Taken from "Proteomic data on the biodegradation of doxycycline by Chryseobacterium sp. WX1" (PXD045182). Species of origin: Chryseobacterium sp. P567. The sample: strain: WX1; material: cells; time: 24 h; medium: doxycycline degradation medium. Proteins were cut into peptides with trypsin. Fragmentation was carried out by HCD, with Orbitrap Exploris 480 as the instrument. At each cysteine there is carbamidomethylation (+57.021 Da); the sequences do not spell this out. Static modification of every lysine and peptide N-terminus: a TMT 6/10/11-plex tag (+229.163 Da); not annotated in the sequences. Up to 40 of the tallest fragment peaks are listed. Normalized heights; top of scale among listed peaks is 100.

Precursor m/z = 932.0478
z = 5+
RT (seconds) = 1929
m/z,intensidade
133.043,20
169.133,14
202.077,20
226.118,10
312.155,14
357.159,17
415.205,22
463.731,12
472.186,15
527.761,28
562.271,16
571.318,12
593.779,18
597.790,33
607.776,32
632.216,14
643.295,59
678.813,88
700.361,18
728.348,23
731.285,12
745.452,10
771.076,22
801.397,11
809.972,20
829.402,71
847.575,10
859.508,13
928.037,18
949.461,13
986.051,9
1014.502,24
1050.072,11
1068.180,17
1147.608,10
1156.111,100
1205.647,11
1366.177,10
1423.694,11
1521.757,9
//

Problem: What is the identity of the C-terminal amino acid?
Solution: Lysine, i.e. K.

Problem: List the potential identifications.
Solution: GFHEEPQCAAVCPVDCCVPDEDHVESEEALLNKK
Match probability: 0.99
Other possibilities: none

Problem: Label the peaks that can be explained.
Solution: y16^2 at 1156.111, b10^2 at 678.813, b5 at 829.402, b9^2 at 643.295, b8^2 at 607.776, b7^2 at 527.761, y22^3 at 1014.502, b11^2 at 728.348, y16^3 at 771.076, b5^2 at 415.205, immonium C(cam) at 133.043, y10^2 at 809.972, b4 at 700.361, y12^2 at 928.037, int. VCP at 357.159, int. CPVD at 472.186, int. PVD at 312.155, int. PVDCC at 632.216, y11^2 at 859.508, b3 at 571.318, int. PVDCCV at 731.285, b6^2 at 463.731, y14^2 at 1050.072, y17^2 at 1205.647, int. PQ at 226.118, y3 at 847.575, y16-NH3^2 at 1147.608, y9^2 at 745.452

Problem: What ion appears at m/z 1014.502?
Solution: m/z 1014.502 represents y22^3, namely the last 22 residues (PVDCCVPDEDHVESEEALLNKK), charge 3+.

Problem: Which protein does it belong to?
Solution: 4Fe-4S dicluster domain-containing protein (EG352_01620, A0A1Z3VZB9, Chryseobacterium indologenes), residues 77 to 110; it is shared, with other genes numbering 3.

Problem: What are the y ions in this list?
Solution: y3, y9, y10, y11, y12, y14, y16, y17 and y22.

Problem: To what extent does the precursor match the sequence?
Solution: Calc. m/z 932.0475, error +0.4 ppm.